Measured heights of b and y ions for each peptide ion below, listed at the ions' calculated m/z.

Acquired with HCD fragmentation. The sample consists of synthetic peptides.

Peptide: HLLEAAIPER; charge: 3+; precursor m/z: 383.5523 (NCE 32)
175.119 35 y1+
201.111 18 y3++
247.142 1 b4++
251.150 22 b2+
257.653 1 y4++
282.661 1 b5++
304.162 11 y2+
364.234 7 b3+
401.214 100 y3+
493.277 11 b4+
514.298 7 y4+
564.314 22 b5+
585.336 3 y5+
635.351 26 b6+
656.373 1 y6+
748.435 1 b7+

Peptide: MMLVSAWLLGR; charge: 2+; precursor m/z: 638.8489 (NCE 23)
175.119 4 y1+
232.140 21 y2+
263.088 54 b2+
345.224 12 y3+
376.172 59 b3+
458.309 13 y4+
475.241 28 b4+
507.808 30 y9++
562.273 5 b5+
573.329 5 y10++
633.310 9 b6+
644.388 27 y5+
715.425 21 y6+
802.457 100 y7+
819.389 4 b7+
901.525 46 y8+
932.473 5 b8+
1014.609 55 y9+
1045.557 4 b9+
1145.650 5 y10+

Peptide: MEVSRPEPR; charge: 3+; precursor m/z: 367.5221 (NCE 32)
175.119 38 y1+
249.637 4 y4++
261.090 7 b2+
272.172 100 y2+
371.204 11 y6++
420.738 43 y7++
485.259 40 y8++
498.267 23 y4+
700.345 2 b6+

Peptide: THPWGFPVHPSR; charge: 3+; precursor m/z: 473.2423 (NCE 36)
175.119 68 y1+
239.114 78 b2+
248.635 16 y4++
262.151 4 y2+
346.696 16 y6++
359.204 76 y3+
496.263 30 y4+
595.331 15 y5+
692.384 100 y6+
726.336 8 b6+
839.452 10 y7+
896.474 72 y8+
1082.553 29 y9+

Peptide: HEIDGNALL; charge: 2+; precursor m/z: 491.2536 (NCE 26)
132.102 11 y1+
245.186 11 y2+
333.646 5 b6++
369.164 14 b7++
380.193 2 b3+
425.706 2 b8++
495.220 3 b4+
552.241 2 b5+
666.284 35 b6+
737.321 100 b7+
850.405 17 b8+

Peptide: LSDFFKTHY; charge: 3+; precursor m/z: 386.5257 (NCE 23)
182.081 4 y1+
201.123 1 b2+
316.150 1 b3+
319.140 1 y2+
348.179 1 y5++
420.188 2 y3+
421.713 11 y6++
463.219 1 b4+
479.227 11 y7++
488.748 1 b8++
522.743 100 y8++
548.283 3 y4+
695.351 6 y5+
842.420 3 y6+

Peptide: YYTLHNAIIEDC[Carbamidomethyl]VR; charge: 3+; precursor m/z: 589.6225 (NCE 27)
175.119 6 y1+
217.613 1 y3++
274.187 2 y2+
275.126 1 y4++
327.134 11 b2+
339.647 1 y5++
396.189 10 y6++
396.687 7 b6++
428.182 2 b3+
432.206 17 b7++
434.218 14 y3+
452.731 1 y7++
488.748 4 b8++
545.290 1 b9++
549.245 38 y4+
613.801 20 y10++
670.343 5 y11++
678.288 87 y5+
720.867 48 y12++
791.372 100 y6+
792.367 35 b6+
802.398 22 y13++
863.405 49 b7+
904.456 14 y7+
975.493 7 y8+
976.489 39 b8+
1089.536 12 y9+
1226.595 2 y10+

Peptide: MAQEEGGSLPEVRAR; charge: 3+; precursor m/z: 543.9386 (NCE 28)
175.119 3 y1+
203.085 16 b2+
251.166 3 y4++
331.143 14 b3+
364.214 11 y6++
420.756 4 y7++
460.186 7 b4+
464.272 6 y8++
492.783 14 y9++
501.326 3 y4+
521.294 76 y10++
585.815 64 y11++
589.229 3 b5+
650.336 100 y12++
714.365 62 y13++
727.421 3 y6+
749.884 46 y14++

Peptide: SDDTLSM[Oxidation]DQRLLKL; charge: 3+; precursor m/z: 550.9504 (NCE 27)
132.102 8 y1+
187.144 4 y3++
203.066 59 b2+
260.197 21 y2+
318.093 24 b3+
321.737 1 y5++
373.281 3 y3+
385.766 9 y6++
419.141 18 b4+
443.279 2 y7++
486.365 1 y4+
516.797 9 y8++
532.225 3 b5+
560.313 82 y9++
583.243 1 b10++
616.855 67 y10++
642.466 1 y5+
667.379 47 y11++
724.893 100 y12++
770.525 6 y6+
782.406 22 y13++
885.552 3 y7+
1032.587 1 y8+
1119.619 4 y9+
1232.703 1 y10+

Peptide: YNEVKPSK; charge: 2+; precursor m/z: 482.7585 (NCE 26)
147.113 27 y1+
278.114 44 b2+
331.198 59 y3+
401.227 22 y7++
407.156 30 b3+
459.293 34 y4+
506.225 18 b4+
558.361 39 y5+
687.404 100 y6+
801.446 58 y7+

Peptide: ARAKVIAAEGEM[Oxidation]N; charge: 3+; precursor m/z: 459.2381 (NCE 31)
133.061 100 y1+
214.142 1 b4++
228.146 3 b2+
263.677 9 b5++
280.096 16 y2+
320.219 24 b6++
355.737 9 b7++
391.256 11 b8++
427.278 23 b4+
455.777 15 b9++
484.288 39 b10++
526.346 29 b5+
548.809 68 b11++
622.327 15 b12++
639.430 14 b6+
710.467 12 b7+
781.504 10 b8+
910.547 12 b9+
967.568 6 b10+
1096.611 6 b11+

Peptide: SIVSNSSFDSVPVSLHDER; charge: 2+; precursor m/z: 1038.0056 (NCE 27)
175.119 4 y1+
201.123 16 b2+
300.192 8 b3+
304.162 15 y2+
419.188 5 y3+
501.267 2 b5+
556.247 15 y4+
669.331 6 y5+
756.363 16 y6+
844.897 3 y15++
888.413 11 y16++
937.426 4 b9+
937.948 5 y17++
952.485 100 y8+
1051.553 5 y9+
1138.585 13 y10+
1253.612 9 y11+
1400.680 6 y12+
1487.713 9 y13+
1574.745 4 y14+